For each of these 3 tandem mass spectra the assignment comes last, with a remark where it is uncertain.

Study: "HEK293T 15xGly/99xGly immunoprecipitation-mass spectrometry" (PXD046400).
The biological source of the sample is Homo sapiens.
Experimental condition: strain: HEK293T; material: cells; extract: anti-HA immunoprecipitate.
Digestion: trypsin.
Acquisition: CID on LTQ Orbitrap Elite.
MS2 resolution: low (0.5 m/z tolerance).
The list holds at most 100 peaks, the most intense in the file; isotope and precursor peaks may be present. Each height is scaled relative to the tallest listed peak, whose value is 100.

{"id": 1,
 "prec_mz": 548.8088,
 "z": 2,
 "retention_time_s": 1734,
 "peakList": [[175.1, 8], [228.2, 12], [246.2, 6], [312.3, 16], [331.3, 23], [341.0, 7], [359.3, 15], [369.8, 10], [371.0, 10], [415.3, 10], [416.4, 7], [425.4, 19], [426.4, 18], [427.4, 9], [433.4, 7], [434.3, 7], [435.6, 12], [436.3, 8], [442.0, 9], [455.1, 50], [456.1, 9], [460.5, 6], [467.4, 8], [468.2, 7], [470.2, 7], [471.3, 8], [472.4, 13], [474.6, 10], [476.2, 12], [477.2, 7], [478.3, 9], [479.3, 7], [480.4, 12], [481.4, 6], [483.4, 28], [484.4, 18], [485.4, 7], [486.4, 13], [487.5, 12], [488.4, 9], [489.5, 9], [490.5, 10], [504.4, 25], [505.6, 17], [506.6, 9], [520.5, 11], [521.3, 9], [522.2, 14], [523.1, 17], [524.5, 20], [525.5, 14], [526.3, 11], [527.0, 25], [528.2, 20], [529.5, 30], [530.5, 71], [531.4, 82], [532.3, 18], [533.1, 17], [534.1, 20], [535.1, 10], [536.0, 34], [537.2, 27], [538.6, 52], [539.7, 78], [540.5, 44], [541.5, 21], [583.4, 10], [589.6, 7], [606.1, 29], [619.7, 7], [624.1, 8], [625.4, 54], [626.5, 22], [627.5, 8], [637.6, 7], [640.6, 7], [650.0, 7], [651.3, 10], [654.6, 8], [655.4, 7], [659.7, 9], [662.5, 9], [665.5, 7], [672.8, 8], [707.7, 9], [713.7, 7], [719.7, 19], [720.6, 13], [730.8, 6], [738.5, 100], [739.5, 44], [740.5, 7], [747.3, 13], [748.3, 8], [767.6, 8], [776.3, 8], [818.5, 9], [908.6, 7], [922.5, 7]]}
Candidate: TSGIIEALHR (0.99)
Modifications: none
Monoisotopic mass: 1095.6037 Da
Precursor mass error: -0.6 ppm
Protein match: Zinc finger-containing ubiquitin peptidase 1 (ZUP1, Q96AP4)
Order not fixed by the main ion series: T1-S2, E6-A7
Labelled peaks: y1+ at 175.1, b3-H2O+ at 228.2, b3+ at 246.2, y2+ at 312.3, a4+ at 331.3, b4+ at 359.3, y3+ at 425.4, y8++ at 455.1, b5+ at 472.4, y4-H2O+ at 478.3, p-H2O++ at 539.7, b6-H2O+ at 583.4, y5+ at 625.4, y5+ isotope at 626.5, y6+ at 738.5, y6+ isotope at 739.5, b8-H2O+ at 767.6, y8+ at 908.6, b9+ at 922.5

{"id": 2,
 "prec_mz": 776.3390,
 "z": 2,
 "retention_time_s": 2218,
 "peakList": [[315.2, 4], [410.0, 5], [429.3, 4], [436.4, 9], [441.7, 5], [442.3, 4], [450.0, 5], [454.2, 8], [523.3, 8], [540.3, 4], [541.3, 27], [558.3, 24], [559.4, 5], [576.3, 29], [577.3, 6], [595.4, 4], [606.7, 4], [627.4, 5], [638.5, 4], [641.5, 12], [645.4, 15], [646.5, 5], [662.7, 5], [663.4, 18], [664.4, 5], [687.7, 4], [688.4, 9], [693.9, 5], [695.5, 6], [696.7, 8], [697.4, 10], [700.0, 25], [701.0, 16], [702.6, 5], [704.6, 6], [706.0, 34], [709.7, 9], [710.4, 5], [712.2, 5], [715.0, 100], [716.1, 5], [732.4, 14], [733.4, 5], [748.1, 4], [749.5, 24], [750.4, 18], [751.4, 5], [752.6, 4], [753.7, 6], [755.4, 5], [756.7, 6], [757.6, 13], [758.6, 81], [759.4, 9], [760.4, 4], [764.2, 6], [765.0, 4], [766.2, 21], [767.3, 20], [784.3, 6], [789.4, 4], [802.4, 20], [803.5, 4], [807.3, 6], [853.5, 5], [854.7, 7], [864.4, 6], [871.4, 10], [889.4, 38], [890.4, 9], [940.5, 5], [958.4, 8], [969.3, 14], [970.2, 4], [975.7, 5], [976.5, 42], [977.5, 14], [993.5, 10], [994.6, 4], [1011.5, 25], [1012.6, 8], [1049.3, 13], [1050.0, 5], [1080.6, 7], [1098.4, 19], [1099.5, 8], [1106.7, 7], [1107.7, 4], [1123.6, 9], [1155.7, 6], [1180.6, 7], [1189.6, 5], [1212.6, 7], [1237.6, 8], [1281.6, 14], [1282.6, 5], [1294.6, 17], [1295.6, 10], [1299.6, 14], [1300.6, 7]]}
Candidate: no reliable match

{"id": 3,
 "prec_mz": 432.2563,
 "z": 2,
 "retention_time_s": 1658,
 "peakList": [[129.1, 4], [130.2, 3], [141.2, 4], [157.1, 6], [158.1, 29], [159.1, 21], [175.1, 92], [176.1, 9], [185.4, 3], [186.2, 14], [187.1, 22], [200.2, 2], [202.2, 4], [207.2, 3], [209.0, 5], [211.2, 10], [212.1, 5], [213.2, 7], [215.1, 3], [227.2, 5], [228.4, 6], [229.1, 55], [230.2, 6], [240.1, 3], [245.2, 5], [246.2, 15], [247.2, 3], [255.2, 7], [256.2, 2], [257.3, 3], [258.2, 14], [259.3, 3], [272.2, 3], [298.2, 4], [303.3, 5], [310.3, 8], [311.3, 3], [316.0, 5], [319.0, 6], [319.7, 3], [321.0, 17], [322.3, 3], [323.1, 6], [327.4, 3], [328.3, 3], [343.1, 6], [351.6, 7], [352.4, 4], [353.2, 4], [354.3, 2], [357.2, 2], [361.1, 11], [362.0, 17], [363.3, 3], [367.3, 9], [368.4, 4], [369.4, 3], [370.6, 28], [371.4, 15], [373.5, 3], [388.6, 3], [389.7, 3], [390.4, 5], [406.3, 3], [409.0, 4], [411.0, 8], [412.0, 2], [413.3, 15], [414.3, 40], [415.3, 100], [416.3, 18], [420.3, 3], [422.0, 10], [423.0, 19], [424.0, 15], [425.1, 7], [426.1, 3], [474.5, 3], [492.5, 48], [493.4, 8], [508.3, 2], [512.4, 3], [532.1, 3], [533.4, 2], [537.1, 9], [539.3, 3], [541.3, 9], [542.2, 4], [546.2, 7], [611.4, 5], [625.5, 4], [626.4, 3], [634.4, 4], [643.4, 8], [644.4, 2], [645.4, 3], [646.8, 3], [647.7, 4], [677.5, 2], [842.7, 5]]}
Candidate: not identified